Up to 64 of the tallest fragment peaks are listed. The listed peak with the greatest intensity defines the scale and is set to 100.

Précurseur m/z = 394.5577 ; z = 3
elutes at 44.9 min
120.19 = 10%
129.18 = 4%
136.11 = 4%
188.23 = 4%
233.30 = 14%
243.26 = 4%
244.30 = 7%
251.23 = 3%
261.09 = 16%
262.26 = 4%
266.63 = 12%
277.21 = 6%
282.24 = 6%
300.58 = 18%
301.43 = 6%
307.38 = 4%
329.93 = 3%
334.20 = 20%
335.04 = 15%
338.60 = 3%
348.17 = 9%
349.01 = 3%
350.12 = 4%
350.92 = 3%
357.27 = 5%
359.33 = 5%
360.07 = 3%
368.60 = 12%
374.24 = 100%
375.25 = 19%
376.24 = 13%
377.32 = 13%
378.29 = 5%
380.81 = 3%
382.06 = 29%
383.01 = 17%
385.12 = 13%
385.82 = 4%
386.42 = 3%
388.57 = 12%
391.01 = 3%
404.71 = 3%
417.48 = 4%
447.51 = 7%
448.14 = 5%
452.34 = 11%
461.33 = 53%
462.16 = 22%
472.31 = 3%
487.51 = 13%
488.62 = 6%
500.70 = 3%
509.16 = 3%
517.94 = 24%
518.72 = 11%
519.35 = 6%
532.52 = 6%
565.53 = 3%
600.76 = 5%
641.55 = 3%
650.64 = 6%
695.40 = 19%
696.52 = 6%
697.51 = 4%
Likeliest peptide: FLRDYILNK
Estimated probability: 0.99
Modifications: none | Formula: C56H88N14O14 | Monoisotopic mass: 1180.6604 Da | Precursor mass error: -7.7 ppm | Cleavages seen: 4 of 8 | Source protein: Protein KRI1 homolog (KRI1, Q8N9T8) | Taxon: Homo sapiens | Measured neutral mass: 1180.651 Da | Order not shown by the fragments: L2-D4, L7-K9
Ions assigned: [(374.24, "y3"), (461.33, "y7(2+) or b7(2+)"), (517.94, "y8(2+)"), (695.40, "b5"), (375.25, "y3 M+1"), (261.09, "y2 or b2"), (233.30, "a2"), (487.51, "y4"), (388.57, "precursor-18(3+)"), (266.63, "b4(2+)"), (452.34, "b7-18(2+) or y7-18(2+)"), (348.17, "b5(2+)"), (696.52, "b5 M+1"), (136.11, "immonium Y")]

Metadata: Organism: Homo sapiens. The peptides come from proteins digested with trypsin. The fragmentation method was CID, and the measurements were made on LTQ Orbitrap Velos. Fragment m/z values are accurate only to about 0.5.